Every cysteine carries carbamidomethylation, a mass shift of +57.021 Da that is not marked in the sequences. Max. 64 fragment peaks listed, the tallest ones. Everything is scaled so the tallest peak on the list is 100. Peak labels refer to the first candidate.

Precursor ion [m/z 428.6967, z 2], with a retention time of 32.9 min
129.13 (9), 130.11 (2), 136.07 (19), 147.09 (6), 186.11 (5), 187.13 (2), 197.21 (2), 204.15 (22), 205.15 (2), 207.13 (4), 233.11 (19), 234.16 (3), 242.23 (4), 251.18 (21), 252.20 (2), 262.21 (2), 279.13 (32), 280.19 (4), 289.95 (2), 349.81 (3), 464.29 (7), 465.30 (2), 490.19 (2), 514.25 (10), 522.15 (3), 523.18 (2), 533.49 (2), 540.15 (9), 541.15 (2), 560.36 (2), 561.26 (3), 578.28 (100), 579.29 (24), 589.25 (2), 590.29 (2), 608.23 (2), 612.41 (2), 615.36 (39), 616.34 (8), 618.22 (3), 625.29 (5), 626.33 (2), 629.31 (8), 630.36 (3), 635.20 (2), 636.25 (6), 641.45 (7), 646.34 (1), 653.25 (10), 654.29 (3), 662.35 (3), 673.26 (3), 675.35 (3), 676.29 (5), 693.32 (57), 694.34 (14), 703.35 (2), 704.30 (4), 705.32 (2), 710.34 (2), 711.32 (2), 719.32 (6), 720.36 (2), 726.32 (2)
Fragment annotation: y1 at 147.09 | y2 at 204.15 | y4 at 464.29 | y4(2+) at 233.11 | y5 at 578.28 | y6 at 693.32 | b2 at 279.13 | b4 at 540.15 | b5 at 653.25 | b6 at 710.34 | y1-18 at 129.13 | y2-18 at 186.11 | y5-17 at 561.26 | y6-18 at 675.35 | y6-17 at 676.29 | b4-18 at 522.15 | b5-18 at 635.20 | b5-17 at 636.25 | a2 at 251.18 | a5 at 625.29 | y4+i at 465.30 | b4+i at 541.15 | y5+i at 579.29 | b5+i at 654.29 | y6+i at 694.34
Candidate: YDNM[Oxidation]IGK, probability 99%
PTMs: oxidation on M4 | Calculated monoisotopic mass: 855.3797 Da | Explained intensity: 68% | Bond coverage: 6 of 6 | Neutral mass: 855.379 Da | Order not shown by the fragments: none

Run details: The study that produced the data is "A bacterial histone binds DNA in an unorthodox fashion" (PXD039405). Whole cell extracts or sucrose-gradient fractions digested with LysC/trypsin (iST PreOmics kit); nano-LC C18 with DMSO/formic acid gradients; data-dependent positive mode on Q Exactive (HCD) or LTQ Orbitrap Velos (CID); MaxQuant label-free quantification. The protease used was trypsin. For these spectra the fragmentation method was CID. The fragment scans are low resolution (about ±0.5 m/z).